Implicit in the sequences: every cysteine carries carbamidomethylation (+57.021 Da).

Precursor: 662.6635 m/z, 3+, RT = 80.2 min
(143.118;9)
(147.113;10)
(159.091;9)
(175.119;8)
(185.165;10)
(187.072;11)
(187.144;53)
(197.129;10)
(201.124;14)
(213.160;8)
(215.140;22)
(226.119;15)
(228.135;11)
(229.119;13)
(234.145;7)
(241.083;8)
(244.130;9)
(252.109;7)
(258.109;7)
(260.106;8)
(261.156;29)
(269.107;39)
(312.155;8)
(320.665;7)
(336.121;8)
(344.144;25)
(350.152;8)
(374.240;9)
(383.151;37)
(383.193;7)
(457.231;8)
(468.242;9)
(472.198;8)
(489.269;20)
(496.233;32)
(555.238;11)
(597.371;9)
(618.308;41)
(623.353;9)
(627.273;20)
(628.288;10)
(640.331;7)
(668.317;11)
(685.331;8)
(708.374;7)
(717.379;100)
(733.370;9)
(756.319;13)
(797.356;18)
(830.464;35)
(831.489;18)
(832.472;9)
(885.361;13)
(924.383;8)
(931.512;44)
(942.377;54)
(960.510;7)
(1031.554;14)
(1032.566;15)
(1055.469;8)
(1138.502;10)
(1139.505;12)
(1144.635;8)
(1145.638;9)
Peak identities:
- 147.11: y1
- 185.17: int IV-CO
- 187.07: int EG
- 187.14: int IT-CO
- 197.13: int IT-H2O
- 201.12: int VE-CO
- 213.16: int IV
- 215.14: int IT
- 228.14: int NI
- 229.12: int VE
- 244.13: y2-NH3
- 252.11: int HN
- 261.16: y2
- 269.11: b2
- 344.14: int VED
- 374.24: y3
- 383.15: b3
- 457.23: int IVED
- 468.24: a4
- 489.27: y4
- 496.23: b4
- 618.31: y5
- 627.27: b5
- 717.38: y6
- 756.32: b6
- 830.46: y7
- 885.36: b7
- 931.51: y8
- 942.38: b8
- 1055.47: b9
- 1138.50: b10-H2O
- 1139.51: b10-H2O M+1
Best candidate: MHNIMEEGITIVEDLNK
Confidence: confident, 99%
Also possible: none close
Theoretical neutral mass: 1984.9598 Da
Precursor error: +4.5 ppm
Explained intensity: 71%
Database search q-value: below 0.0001
Measured neutral mass: 1984.969 Da
Stretches of unproven order: M1-H2

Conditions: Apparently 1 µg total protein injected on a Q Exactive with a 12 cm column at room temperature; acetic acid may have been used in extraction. For digestion, trypsin was used. MS2 fragmentation method: HCD.